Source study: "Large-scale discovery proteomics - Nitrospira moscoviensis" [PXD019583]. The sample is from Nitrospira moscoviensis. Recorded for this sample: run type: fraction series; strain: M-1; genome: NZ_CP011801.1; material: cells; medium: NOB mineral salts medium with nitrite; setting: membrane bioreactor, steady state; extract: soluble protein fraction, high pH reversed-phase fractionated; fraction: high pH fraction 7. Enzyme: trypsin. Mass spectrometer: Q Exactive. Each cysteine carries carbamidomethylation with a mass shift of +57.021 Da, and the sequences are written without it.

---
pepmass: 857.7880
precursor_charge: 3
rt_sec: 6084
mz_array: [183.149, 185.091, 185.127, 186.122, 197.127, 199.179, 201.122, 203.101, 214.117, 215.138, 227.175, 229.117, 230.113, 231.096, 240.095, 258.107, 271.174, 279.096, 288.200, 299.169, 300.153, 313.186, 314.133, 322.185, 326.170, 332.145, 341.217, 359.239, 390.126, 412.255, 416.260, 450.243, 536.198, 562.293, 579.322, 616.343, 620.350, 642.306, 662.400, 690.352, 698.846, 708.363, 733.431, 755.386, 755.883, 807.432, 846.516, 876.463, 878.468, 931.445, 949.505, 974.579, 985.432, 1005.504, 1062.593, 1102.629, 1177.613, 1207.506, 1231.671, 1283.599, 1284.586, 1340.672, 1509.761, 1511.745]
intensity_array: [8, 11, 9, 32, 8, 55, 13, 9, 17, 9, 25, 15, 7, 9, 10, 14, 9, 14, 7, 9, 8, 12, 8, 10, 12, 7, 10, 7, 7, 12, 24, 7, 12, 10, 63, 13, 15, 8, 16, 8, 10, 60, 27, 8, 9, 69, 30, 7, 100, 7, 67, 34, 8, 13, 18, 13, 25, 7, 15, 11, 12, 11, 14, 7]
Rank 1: IINAIHALQQEYDLAAVEYGALR (0.99)
Mods: none | Chemical formula: C116H183N31O35 | Monoisotopic mass: 2570.3493 Da | Error: -2.8 ppm | Explained intensity: 79% | Source protein: Uncharacterized protein (NITMOv2_1725, A0A0K2GB22) | Taxon: Nitrospira moscoviensis | Neutral mass: 2570.342 Da
Explained peaks: 288.200 is y2, 359.239 is y3, 416.260 is y4, 579.322 is y5, 708.363 is y6, 807.432 is y7, 878.468 is y8, 949.505 is y9, 1062.593 is y10, 1177.613 is y11, 1340.672 is y12, 227.175 is b2, 341.217 is b3, 412.255 is b4, 662.400 is b6, 733.431 is b7, 846.516 is b8, 974.579 is b9, 1102.629 is b10, 1231.671 is b11, 616.343 is b11++, 1509.761 is b13, 755.386 is b13++, 271.174 is y2-NH3, 562.293 is y5-NH3, 690.352 is y6-H2O, 199.179 is a2, 185.127 is int. AI, 201.122 is int. DL-CO, 229.117 is int. DL, 230.113 is int. QE-CO, 240.095 is int. QE-H2O, 258.107 is int. QE, 279.096 is int. YD, 299.169 is int. INA, 300.153 is int. DLA, 313.186 is int. ALQ, 322.185 is int. AIH, 450.243 is int. HALQ, 536.198 is int. QEYD, 755.883 is b13++ isotope